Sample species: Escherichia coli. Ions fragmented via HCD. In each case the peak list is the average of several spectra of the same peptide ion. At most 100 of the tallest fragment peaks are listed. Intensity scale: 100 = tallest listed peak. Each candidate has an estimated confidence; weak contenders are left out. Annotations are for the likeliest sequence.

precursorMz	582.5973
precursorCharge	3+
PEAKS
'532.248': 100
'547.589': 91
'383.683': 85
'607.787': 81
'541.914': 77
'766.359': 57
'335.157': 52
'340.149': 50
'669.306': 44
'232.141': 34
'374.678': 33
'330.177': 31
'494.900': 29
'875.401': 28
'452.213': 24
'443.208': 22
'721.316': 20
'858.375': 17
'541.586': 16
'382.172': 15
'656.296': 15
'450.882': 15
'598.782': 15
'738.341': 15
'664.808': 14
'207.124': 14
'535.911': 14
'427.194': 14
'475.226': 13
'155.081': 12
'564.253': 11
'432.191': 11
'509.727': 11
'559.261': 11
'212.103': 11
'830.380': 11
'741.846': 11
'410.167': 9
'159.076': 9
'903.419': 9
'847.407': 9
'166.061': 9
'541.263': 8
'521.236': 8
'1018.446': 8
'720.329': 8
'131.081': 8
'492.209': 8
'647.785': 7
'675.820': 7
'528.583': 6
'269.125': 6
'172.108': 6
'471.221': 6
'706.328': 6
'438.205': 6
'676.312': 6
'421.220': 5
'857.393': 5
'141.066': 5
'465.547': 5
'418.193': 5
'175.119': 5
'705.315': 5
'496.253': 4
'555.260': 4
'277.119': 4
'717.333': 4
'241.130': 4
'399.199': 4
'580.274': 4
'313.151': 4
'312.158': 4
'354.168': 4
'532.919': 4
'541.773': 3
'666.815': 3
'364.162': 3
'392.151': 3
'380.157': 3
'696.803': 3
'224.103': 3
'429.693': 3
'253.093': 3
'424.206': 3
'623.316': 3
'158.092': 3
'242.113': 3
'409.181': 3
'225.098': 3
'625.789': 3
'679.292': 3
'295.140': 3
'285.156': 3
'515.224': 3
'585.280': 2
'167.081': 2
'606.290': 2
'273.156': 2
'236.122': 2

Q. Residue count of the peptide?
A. A total of 17 residues.

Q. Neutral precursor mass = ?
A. M = (m/z − 1.00728) × 3 = 1744.770 Da.

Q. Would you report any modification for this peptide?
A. Yes, the peptide has carbamidomethylation on M4.

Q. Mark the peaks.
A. y(1) = 175.119; y(2) = 232.141; y(5) = 475.226; y(6) = 532.248; y(7) = 669.306; y(7)(2+) = 335.157; y(8) = 766.359; y(8)(2+) = 383.683; y(9) = 903.419; y(9)(2+) = 452.213; y(10) = 1018.446; y(10)(2+) = 509.727; y(11)(2+) = 559.261; b(2) = 159.076; y(1)-NH3 = 158.092; y(6)-NH3 = 515.224; y(8)-H2O(2+) = 374.678; y(9)-H2O(2+) = 443.208; b(2)-H2O = 141.066; b(3)-H2O = 212.103; a(2) = 131.081; internal DH-CO = 225.098; internal DH = 253.093; internal PVD = 312.158

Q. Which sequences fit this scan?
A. GTAM[Carbamidomethyl]NPVDHPHGGGEGR - 0.98

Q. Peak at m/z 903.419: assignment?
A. You are looking at y(9) at m/z 903.419, which corresponds to the last 9 residues (HPHGGGEGR), charge 1+.